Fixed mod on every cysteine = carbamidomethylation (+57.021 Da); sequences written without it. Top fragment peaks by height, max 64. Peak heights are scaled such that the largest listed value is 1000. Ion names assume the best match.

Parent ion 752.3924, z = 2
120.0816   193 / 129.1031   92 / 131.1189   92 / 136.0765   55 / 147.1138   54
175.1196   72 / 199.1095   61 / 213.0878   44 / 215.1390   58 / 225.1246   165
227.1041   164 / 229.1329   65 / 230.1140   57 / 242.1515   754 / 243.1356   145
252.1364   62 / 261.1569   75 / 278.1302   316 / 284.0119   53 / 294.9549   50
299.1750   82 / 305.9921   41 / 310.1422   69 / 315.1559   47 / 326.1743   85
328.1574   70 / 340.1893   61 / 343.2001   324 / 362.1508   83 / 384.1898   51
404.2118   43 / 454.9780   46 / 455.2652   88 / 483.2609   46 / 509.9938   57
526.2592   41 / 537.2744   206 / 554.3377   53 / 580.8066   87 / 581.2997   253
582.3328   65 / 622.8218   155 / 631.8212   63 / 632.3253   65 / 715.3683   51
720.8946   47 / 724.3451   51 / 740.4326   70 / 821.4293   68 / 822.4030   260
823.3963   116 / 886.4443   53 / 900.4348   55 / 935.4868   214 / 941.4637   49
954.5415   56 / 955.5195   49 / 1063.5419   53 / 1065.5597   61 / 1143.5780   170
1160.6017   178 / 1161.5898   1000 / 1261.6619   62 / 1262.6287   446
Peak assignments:
147.1138 y1 +K
261.1569 y2 +N
537.2744 y4 +FQ[Deamidated]
822.4030 y7 +GEV
935.4868 y8 +L
1161.5898 y10 +PE
581.2997 y10++
1262.6287 y11 +T
631.8212 y11++
242.1515 b2 +IQ
343.2001 b3 +T
129.1031 y1-H2O
1143.5780 y10-H2O
622.8218 y11-H2O++
225.1246 b2-NH3
326.1743 b3-NH3
199.1095 int TP
215.1390 int EL-CO
227.1041 int PE
230.1140 int QT
243.1356 int EL
340.1893 int PEL
120.0816 immonium F
632.3253 y11++ iso1
Leading candidate: IQTPELGEVFQ[Deamidated]NK, fairly confident, 85%; or IQTPELGEVFQN[Deamidated]K, doubtful, 10%
The doubt is over which residue is modified.
Formula: C67H106N16O23 | Calculated mass: 1502.7617 Da | Error: +5.7 ppm | Intensity explained: 65% | Bonds covered: 7 of 12 | Source protein: Transport and Golgi organization protein 1 homolog (MIA3, Q5JRA6) | Organism: Homo sapiens | Precursor neutral mass: 1502.770 Da | Order not fixed by the main ion series: I1-Q2, P4-E5, G7-V9, F10-Q11

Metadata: The sample is from Homo sapiens. Digestion of the proteins employed trypsin. Fragmentation | HCD.